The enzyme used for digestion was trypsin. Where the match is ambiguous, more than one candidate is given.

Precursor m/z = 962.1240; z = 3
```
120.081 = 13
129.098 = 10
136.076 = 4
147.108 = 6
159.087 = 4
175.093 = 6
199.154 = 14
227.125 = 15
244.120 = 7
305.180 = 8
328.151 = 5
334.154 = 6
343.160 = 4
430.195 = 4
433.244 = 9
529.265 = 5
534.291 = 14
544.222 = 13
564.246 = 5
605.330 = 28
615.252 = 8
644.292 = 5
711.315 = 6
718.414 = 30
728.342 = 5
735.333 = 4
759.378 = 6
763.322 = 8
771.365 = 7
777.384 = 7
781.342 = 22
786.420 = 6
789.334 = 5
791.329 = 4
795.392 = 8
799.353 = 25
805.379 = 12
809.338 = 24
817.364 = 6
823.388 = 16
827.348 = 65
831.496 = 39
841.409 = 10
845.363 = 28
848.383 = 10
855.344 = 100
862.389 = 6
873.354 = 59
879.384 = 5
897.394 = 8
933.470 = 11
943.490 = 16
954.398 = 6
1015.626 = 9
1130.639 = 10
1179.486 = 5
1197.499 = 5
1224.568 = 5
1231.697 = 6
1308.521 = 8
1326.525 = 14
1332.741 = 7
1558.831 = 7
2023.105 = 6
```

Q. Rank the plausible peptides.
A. FWTEFNEDQEPETTDAIILATGASAK (confidence 99%)

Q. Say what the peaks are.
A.
120.081,imm. F
305.180,y3
328.151,int(PET)
334.154,b2
433.244,y5
534.291,y6
564.246,b4
605.330,y7
711.315,b5
718.414,y8
831.496,y9
954.398,b7
1015.626,y11
1130.639,y12
1179.486,b9-18
1197.499,b9
1231.697,y13
1308.521,b10-18
1326.525,b10
1332.741,y14
1558.831,y16